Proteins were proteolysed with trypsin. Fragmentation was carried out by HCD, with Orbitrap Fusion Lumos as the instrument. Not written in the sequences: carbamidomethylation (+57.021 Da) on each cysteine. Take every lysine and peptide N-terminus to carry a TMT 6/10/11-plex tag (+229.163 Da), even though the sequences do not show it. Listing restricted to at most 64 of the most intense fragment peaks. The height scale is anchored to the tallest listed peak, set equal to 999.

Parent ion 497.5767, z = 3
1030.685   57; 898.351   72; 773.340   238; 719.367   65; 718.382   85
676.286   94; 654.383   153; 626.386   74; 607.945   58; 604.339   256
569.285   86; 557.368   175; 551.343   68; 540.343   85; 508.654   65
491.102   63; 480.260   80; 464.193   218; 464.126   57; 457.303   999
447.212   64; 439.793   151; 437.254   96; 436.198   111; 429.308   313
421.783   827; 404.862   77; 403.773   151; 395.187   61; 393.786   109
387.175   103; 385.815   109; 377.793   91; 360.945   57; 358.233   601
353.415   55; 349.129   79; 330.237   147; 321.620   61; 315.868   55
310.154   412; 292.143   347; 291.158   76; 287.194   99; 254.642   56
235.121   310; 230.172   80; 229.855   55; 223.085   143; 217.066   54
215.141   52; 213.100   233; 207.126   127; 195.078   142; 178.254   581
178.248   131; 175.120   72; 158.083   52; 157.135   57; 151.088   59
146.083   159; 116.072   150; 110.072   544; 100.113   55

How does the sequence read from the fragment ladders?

The neutral mass of the precursor (m/z 497.5767, 3+) is 1489.708 Da.

y ladder, starting at 19.018 for water plus a proton, read from the C-terminus:
y2 213.100: +194.082 = possibly G + H (order not shown)
y3 310.154: +97.054 = P
y4 447.212: +137.058 = H
y6 676.286: +229.074 = possibly D + N (order not shown)
y7 773.340: +97.054 = P
Last y -> MH+ (whole peptide): 717.38 = an unread stretch

Reading from the N-terminal end, the b series starts at a proton (1.007):
b1 287.194: +286.187 = G with the terminal +229.16
b2 358.233: +71.039 = A
b3 457.303: +99.070 = V
b4 604.339: +147.036 = M(+15.99)
b5 718.382: +114.043 = N

So far the sequence reads GAVM(ox)NP[229.074]HP[194.082], with masses in place of the unread parts.

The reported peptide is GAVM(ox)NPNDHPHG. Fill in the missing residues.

The gap of 229.074 is ND, calculated 229.070.
The gap of 194.082 is HG, calculated 194.080.
Calculated mass 1489.694 Da; observed 1489.708 Da.

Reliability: near certain, 99%
Ions assigned: imm H (110.072), int(HP-CO) (207.126), y2 (213.100), whole tag (230.172), int(HP) (235.121), b1 (287.194), y3-H2O (292.143), y3 (310.154), a2 (330.237), b2 (358.233), y7 2+ (387.175), a3 (429.308), y4 (447.212), b3 (457.303), int(PNDH) (464.193), b4-CH4SO (540.343), b4 (604.339), b5-CH4SO (654.383), y6 (676.286), b5 (718.382), y7 (773.340)